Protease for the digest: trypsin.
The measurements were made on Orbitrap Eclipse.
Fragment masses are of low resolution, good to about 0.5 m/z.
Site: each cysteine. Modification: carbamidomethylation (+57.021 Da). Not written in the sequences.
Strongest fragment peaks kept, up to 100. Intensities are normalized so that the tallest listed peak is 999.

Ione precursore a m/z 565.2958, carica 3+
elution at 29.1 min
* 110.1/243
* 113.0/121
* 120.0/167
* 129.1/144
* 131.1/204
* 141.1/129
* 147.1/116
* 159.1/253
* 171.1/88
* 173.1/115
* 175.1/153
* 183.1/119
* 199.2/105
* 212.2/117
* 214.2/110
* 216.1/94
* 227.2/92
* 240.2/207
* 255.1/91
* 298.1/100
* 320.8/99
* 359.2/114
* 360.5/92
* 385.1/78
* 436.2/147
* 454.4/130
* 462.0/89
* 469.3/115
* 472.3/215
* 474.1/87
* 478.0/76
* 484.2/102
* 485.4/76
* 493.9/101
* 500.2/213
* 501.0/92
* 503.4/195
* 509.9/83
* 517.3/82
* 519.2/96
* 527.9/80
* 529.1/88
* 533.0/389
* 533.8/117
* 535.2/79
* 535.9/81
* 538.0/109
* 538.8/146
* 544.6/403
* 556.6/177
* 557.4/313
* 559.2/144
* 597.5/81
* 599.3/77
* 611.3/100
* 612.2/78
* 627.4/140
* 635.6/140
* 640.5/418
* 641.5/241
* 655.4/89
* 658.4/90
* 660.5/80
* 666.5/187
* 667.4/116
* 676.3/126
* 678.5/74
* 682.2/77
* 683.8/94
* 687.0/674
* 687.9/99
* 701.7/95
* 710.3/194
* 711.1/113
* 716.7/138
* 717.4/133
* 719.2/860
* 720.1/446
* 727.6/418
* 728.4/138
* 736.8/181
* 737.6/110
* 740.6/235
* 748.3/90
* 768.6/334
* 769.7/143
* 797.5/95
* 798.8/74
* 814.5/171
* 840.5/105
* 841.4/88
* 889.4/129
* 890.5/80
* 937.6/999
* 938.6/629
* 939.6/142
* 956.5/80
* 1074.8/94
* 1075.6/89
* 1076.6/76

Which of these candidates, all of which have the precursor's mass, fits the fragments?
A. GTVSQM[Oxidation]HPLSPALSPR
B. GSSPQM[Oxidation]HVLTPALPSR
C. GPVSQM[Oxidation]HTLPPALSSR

A, peptide GTVSQM[Oxidation]HPLSPALSPR. Matched ions (b and y): 18 for A, 11 for B and 9 for C.

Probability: 0.99
Ion assignments:
m/z 175.1: y1
m/z 359.2: y3
m/z 472.3: y4
m/z 640.5: y6
m/z 727.6: y7
m/z 840.5: y8
m/z 937.6: y9
m/z 469.3: y9(2+)
m/z 538.0: y10(2+)
m/z 719.2: y13(2+)
m/z 768.6: y14(2+)
m/z 159.1: b2
m/z 527.9: b10(2+)
m/z 454.4: y4-18
m/z 240.2: b3-18
m/z 110.1: imm. H
m/z 728.4: y7+i
m/z 938.6: y9+i